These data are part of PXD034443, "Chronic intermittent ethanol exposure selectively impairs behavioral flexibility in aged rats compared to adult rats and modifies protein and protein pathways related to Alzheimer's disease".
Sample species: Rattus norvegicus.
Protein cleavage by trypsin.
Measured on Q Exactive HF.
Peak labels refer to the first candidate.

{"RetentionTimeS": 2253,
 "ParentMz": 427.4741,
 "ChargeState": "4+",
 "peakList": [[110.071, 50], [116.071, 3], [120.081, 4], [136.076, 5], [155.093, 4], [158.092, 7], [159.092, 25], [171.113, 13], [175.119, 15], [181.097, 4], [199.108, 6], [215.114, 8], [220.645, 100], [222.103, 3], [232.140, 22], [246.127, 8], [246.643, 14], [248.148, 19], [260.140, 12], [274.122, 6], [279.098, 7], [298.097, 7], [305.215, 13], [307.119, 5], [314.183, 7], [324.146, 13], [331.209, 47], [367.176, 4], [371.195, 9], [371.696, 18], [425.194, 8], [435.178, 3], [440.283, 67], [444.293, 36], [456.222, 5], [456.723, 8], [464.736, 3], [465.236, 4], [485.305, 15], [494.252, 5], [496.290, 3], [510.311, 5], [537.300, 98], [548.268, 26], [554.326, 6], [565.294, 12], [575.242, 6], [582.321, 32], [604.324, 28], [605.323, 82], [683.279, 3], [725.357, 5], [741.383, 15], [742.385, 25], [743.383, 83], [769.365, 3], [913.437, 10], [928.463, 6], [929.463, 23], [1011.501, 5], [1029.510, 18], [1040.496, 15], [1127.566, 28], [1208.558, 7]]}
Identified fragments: a1 (440.28) | H immonium (110.07) | y3 (331.21) | y4 (444.29) | b2 (582.32) | y5 (604.32) | W immonium (159.09) | y2 (232.14) | y6 (741.38) | y1 (175.12) | cleaved tag (305.22) | b2-NH3 (565.29) | y6++ (371.20) | int. TWH (425.19) | y2-NH3 (215.11) | y1-NH3 (158.09) | y3-NH3 (314.18) | a2 (554.33) | Y immonium (136.08)
Match: (+304.21)-YNPTWHC(+57.02)IVGR
How sure: confident
Chemical formula: C71[13C]7H116N20[15N]2O19S
Mass error: -0.6 ppm
Explained intensity: 36%
Stretches of unproven order: Y1-N2, P3-W5